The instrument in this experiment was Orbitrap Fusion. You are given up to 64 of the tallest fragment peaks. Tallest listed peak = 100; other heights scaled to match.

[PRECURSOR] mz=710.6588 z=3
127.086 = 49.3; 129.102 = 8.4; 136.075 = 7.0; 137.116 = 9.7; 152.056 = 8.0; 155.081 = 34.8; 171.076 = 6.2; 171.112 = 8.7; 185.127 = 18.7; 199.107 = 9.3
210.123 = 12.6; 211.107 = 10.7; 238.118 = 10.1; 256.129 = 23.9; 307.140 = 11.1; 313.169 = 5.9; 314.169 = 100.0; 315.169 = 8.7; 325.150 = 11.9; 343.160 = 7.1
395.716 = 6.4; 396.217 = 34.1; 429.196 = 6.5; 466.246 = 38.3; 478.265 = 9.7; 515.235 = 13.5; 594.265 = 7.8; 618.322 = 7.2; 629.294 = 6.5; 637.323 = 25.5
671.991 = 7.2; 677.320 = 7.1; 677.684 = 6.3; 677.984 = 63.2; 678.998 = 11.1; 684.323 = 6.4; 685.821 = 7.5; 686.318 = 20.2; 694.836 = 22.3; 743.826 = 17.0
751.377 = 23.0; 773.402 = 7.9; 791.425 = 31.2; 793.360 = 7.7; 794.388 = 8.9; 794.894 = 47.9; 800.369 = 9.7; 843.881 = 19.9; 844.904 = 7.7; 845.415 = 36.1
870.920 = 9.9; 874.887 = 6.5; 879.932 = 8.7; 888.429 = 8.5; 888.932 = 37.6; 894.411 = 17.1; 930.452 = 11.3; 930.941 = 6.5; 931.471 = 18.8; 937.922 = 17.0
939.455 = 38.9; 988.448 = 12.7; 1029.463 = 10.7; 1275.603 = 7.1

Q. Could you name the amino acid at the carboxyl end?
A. R = arginine.

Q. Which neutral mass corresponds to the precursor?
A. The calculation (m/z − 1.00728) × 3 returns 2128.955 Da.

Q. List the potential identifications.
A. GPTSTSIDNIDGT(+79.97)PVR(+10.01)DER(+10.01)
How sure: almost certain
Not ruled out: none

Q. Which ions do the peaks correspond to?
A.
127.086	a2
155.081	b2
171.112	int PT-28
185.127	y1
199.107	int PT
238.118	b3-18
256.129	b3
314.169	y2
315.169	a4
325.150	b4-18
343.160	b4
396.217	y6^2+
429.196	y3
466.246	y8-98^2+
478.265	int PVR(+10.01)D
515.235	y8^2+
629.294	y10^2+
637.323	y11-98^2+
686.318	y11^2+
694.836	y12-98^2+
743.826	y12^2+
751.377	y13-98^2+
791.425	y6
794.894	y14-98^2+
800.369	y13^2+
843.881	y14^2+
845.415	y15-98^2+
888.932	y16-98^2+
894.411	y15^2+
937.922	y16^2+
939.455	y17-98^2+
988.448	y17^2+
1029.463	y8

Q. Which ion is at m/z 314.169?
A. m/z 314.169, ion y2, the last 2 residues (ER), charge 1+.

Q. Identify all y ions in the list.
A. y1, y2, y3, y6, y8, y10, y11, y12, y13, y14, y15, y16 and y17.